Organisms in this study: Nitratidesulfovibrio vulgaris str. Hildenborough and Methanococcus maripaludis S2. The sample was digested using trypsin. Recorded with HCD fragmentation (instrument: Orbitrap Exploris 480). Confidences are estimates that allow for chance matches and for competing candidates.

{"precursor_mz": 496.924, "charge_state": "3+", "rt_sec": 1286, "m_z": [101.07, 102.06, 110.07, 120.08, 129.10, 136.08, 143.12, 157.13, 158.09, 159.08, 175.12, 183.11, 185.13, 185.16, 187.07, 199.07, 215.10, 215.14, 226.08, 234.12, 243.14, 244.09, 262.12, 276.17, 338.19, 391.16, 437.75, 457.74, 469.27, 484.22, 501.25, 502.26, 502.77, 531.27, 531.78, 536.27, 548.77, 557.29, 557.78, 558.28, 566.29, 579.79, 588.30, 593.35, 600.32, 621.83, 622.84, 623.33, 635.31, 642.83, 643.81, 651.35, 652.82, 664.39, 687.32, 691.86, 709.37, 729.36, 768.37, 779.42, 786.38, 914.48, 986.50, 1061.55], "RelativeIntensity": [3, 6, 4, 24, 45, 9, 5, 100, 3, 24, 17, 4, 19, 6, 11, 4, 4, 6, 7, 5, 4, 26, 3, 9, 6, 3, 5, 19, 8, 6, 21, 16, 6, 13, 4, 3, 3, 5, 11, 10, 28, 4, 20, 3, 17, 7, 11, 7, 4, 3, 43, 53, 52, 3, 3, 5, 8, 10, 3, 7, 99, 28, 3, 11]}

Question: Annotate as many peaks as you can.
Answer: 175.12 -> y1; 338.19 -> y2; 501.25 -> y3; 600.32 -> y4; 729.36 -> y5; 786.38 -> y6; 914.48 -> y7; 457.74 -> y7²⁺; 1061.55 -> y8; 531.27 -> y8²⁺; 588.30 -> y9²⁺; 652.82 -> y10²⁺; 709.37 -> y11²⁺; 185.13 -> b2; 158.09 -> y1-NH3; 484.22 -> y3-NH3; 768.37 -> y6-H2O; 579.79 -> y9-NH3²⁺; 643.81 -> y10-H2O²⁺; 157.13 -> a2; 159.08 -> internal GE-CO; 187.07 -> internal GE; 215.14 -> internal IE-CO; 226.08 -> internal EN-H2O; 234.12 -> internal NF-CO; 243.14 -> internal IE; 244.09 -> internal EN; 262.12 -> internal NF; 276.17 -> internal FK; 391.16 -> internal ENF; 102.06 -> E immonium; 120.08 -> F immonium; 136.08 -> Y immonium

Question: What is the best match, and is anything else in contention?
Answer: AIENFKGEVYYR, probability 99%

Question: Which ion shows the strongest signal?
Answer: m/z 157.13: a2, the first 2 residues (AI), charge 1+, minus CO.

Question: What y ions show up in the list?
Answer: y1, y2, y3, y4, y5, y6, y7, y8, y9, y10 and y11.